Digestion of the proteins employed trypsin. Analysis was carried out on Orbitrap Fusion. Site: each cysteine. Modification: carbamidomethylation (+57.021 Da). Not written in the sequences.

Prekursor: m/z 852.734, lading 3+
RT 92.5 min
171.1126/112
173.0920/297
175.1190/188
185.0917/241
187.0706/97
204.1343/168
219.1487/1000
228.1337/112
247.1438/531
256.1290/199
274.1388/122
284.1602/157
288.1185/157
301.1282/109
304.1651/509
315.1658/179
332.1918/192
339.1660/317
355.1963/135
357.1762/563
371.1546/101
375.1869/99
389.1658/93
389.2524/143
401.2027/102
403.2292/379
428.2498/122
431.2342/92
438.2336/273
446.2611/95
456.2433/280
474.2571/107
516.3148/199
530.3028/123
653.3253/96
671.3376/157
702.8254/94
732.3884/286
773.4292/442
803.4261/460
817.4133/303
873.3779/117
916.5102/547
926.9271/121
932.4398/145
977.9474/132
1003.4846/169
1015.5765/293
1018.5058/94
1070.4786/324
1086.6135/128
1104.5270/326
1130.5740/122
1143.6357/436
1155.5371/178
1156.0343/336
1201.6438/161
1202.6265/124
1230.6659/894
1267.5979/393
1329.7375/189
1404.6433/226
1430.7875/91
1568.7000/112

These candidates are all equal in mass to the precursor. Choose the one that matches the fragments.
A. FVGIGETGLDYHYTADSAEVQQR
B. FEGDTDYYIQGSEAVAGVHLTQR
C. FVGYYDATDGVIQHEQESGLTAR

Select A (FVGIGETGLDYHYTADSAEVQQR).

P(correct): 0.99
Assignments: 175.1190 y1, 219.1487 a2, 228.1337 int. GIG, 247.1438 b2, 288.1185 int. GET, 304.1651 b3, 357.1762 y6-NH3²⁺, 401.2027 int. IGET, 431.2342 y3, 530.3028 y4, 702.8254 y12²⁺, 817.4133 y7, 926.9271 y16²⁺, 932.4398 y8, 1003.4846 y9, 1070.4786 y19²⁺, 1104.5270 y10, 1155.5371 y21²⁺, 1156.0343 y21²⁺ 13C, 1267.5979 y11, 1404.6433 y12